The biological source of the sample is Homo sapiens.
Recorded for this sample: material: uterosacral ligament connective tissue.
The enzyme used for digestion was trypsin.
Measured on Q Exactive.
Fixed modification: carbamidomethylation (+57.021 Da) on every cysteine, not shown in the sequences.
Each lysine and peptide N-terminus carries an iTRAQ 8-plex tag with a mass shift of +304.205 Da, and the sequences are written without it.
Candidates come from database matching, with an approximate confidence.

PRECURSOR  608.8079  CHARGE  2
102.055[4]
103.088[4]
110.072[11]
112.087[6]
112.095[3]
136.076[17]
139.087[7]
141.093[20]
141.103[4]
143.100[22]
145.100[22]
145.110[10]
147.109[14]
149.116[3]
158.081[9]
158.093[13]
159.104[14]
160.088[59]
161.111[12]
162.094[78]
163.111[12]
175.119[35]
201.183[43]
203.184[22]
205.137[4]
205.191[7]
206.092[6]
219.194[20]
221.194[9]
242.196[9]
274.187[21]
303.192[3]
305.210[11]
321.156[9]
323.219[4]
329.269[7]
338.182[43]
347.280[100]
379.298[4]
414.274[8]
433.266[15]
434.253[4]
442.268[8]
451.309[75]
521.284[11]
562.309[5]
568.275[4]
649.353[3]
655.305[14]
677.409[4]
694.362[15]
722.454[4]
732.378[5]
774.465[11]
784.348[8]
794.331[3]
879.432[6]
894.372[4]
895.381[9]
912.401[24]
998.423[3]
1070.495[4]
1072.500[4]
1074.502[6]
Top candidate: QESTEYR - 99%
Mods: only the fixed ones
Calculated mass: 1215.6038 Da
Mass error: -2.1 ppm
Matched intensity: 21%
Bonds covered: 5 of 6
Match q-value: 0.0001
Protein: Vimentin (VIM, P08670)
Organism: Homo sapiens
Observed mass: 1215.601 Da
Order not shown by the fragments: T4-E5
Peak labels: [(175.119, "y1"), (338.182, "y2"), (568.275, "y4"), (655.305, "y5"), (784.348, "y6"), (433.266, "b1"), (562.309, "b2"), (649.353, "b3"), (879.432, "b5"), (158.093, "y1-NH3"), (321.156, "y2-NH3"), (732.378, "b4-H2O"), (102.055, "Imm-E"), (112.087, "Imm-R-NH3"), (136.076, "Imm-Y"), (305.210, "intact tag")]